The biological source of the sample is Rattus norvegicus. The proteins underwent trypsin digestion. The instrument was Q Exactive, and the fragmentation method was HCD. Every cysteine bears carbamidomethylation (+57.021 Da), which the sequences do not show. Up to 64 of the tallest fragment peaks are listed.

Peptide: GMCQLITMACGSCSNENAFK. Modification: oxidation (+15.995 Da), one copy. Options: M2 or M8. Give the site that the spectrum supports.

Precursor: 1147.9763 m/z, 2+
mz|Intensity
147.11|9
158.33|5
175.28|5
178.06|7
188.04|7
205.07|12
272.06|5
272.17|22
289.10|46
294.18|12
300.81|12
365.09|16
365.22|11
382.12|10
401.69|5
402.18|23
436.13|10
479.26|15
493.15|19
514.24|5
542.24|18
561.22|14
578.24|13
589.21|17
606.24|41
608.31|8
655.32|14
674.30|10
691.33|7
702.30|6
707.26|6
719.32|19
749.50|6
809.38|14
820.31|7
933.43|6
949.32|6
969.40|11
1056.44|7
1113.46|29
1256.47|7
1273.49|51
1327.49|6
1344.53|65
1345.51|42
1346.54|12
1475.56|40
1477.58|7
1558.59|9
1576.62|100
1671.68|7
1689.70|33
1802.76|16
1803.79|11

The site turns out to be M2: GM[+15.9949]CQLITMACGSCSNENAFK. On the basis of b5 at 606.24, y13 at 1475.56 and y14 at 1576.62, the site that fits is M2, not M8.

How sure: very strong, 99%
Annotation: 147.11 -> y1, 205.07 -> b2, 289.10 -> CQ internal, 294.18 -> y2, 365.09 -> b3, 365.22 -> y3, 402.18 -> CQL internal, 436.13 -> M[+15.9949]CQ internal, 479.26 -> y4, 493.15 -> b4, 542.24 -> b5-CH4SO, 578.24 -> a5, 589.21 -> b5-NH3, 606.24 -> b5, 655.32 -> b6-CH4SO, 719.32 -> b6, 809.38 -> y7, 969.40 -> y8, 1056.44 -> y9, 1113.46 -> y10, 1256.47 -> y11-NH3, 1273.49 -> y11, 1344.53 -> y12, 1475.56 -> y13, 1576.62 -> y14, 1671.68 -> y15-H2O, 1689.70 -> y15